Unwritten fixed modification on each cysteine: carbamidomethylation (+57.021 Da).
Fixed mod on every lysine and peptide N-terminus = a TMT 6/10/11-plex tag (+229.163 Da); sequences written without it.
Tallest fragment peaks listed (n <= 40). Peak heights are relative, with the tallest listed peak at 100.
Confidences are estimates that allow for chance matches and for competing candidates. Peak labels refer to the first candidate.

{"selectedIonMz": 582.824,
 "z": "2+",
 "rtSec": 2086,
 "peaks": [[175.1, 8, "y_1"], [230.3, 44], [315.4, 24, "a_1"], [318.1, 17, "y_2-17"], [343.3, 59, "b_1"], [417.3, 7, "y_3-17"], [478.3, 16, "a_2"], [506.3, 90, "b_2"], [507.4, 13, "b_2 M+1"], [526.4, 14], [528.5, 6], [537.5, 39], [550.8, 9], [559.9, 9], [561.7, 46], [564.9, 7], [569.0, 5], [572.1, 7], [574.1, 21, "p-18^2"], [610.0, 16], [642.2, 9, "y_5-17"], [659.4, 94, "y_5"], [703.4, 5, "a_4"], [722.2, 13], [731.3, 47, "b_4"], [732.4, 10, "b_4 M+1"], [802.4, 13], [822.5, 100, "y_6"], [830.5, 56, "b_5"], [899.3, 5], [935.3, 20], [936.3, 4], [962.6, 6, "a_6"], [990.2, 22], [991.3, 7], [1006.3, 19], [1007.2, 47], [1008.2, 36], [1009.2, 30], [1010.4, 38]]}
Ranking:
1) LYPQVCR	0.99
Modifications: only the fixed ones
Backbone bonds with an ion: 5 of 6
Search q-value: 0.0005
Protein: EGF-like repeat and discoidin I-like domain-containing protein 3 (EDIL3, O43854)
Organism: Homo sapiens
Observed mass: 1163.633 Da
Residues whose order the peaks leave open: P3-Q4

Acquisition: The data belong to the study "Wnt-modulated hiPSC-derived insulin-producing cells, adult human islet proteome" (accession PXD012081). The sample was taken from Homo sapiens. The protease here was trypsin. Which instrument and fragmentation? Orbitrap Fusion and CID. Fragment masses are of low resolution, good to about 0.5 m/z.